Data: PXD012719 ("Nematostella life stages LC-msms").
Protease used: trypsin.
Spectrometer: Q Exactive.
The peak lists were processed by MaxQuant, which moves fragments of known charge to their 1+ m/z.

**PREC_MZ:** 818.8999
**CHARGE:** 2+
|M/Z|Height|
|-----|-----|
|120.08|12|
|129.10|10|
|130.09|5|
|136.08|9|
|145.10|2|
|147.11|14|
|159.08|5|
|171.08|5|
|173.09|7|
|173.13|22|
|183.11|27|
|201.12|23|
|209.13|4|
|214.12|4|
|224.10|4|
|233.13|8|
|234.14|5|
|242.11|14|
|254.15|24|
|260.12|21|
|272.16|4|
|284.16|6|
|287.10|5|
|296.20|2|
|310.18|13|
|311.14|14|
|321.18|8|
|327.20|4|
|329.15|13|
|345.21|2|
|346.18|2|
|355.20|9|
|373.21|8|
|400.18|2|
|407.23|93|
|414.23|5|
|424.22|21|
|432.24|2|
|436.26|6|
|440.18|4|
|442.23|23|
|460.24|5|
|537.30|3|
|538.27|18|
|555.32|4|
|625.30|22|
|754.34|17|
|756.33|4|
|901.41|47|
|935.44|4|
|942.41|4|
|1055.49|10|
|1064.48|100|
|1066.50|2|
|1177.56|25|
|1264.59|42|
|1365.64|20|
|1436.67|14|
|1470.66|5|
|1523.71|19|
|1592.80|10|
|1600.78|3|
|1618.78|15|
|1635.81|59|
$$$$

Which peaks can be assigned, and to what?
Imm-F (120.08) | y1-H2O (129.10) | y1-NH3 (130.09) | Imm-Y (136.08) | int. AT-CO (145.10) | y1 (147.11) | int. SA (159.08) | int. AT (173.09) | a2 (173.13) | b2-H2O (183.11) | b2 (201.12) | int. SAT-H2O (242.11) | b3-H2O (254.15) | int. SAT (260.12) | b3 (272.16) | y2 (310.18) | int. YF (311.14) | a4 (345.21) | b4-H2O (355.20) | b4 (373.21) | y3 (407.23) | int. IYF (424.22) | a5 (432.24) | int. YFE (440.18) | b5-H2O (442.23) | b5 (460.24) | y4 (538.27) | b6-H2O (555.32) | y5 (625.30) | y6 (754.34) | y7 (901.41) | y8 (1064.48) | y9 (1177.56) | y10 (1264.59) | y11 (1365.64) | y12 (1436.67) | y13 (1523.71)

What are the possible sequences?
ISATSIYFESMPYK (0.99)

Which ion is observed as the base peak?
Ion y8 is the peak at m/z 1064.48: the last 8 residues (YFESMPYK), charge 1+.